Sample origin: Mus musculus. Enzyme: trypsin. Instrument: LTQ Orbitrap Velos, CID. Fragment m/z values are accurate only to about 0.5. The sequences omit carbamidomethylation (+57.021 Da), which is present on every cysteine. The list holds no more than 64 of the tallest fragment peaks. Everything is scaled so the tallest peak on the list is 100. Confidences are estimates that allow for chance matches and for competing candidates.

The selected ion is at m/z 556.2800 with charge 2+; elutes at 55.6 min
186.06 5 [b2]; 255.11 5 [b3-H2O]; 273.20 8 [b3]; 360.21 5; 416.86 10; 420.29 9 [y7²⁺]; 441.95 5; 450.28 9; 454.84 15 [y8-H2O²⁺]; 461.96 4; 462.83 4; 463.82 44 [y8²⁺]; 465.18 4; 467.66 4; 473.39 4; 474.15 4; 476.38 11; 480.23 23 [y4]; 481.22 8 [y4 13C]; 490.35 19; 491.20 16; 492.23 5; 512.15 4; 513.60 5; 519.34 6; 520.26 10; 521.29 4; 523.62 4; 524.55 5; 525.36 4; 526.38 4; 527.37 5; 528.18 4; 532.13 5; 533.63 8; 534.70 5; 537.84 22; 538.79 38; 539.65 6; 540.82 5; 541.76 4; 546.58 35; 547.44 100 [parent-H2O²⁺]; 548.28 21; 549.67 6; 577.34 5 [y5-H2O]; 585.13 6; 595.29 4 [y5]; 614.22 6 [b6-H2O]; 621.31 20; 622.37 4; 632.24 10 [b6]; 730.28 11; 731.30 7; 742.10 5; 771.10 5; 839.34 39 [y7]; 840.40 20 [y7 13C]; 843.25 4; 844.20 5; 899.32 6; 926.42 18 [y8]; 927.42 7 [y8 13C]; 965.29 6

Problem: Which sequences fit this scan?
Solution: GQSPFDPVHK, probability 0.99